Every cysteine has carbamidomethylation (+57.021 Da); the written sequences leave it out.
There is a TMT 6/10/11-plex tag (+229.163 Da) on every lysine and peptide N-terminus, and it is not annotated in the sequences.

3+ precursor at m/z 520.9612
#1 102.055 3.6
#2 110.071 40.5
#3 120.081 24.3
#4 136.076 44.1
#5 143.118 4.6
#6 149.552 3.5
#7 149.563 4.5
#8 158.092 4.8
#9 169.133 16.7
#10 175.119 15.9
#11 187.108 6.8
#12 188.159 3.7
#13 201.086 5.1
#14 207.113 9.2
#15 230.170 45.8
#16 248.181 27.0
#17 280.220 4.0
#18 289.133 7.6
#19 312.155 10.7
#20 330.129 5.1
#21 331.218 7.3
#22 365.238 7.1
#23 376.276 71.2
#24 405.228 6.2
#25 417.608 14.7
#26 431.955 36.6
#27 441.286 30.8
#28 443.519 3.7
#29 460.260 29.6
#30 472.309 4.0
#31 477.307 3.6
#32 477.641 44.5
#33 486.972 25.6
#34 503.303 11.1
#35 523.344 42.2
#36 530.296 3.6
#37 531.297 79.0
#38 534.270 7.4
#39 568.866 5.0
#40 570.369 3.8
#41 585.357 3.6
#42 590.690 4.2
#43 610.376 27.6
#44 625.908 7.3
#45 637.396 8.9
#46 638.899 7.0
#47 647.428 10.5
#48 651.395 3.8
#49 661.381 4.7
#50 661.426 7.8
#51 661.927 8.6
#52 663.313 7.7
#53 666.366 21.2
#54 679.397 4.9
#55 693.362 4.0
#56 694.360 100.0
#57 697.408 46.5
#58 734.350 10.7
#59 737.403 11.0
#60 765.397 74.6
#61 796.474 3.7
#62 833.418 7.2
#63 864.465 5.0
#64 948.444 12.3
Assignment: TEAYAVSSFK (confidence 0.99)
Molecular formula: C66[13C]8H115N13[15N]2O21; Calculated monoisotopic mass: 1559.8601 Da; Explained intensity: 59%; Cleavages seen: 9 of 9; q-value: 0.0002; Neutral mass: 1559.862 Da; Residues the ladder does not order: none
Fragment assignments:
102.055: immonium E
120.081: immonium F
136.076: immonium Y
187.108: internal VS
201.086: internal EA
230.170: tag ion
331.218: b1
376.276: y1
460.260: b2
503.303: a3
523.344: y2
531.297: b3
610.376: y3
666.366: a4
679.397: y4-H2O
694.360: b4
697.408: y4
737.403: a5
765.397: b5
796.474: y5
864.465: b6

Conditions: Organism(s): Sus scrofa domesticus. Sample conditions: strain: Large White; material: myocardial tissue. The peptides result from digestion with trypsin. Setup: Orbitrap Fusion, HCD.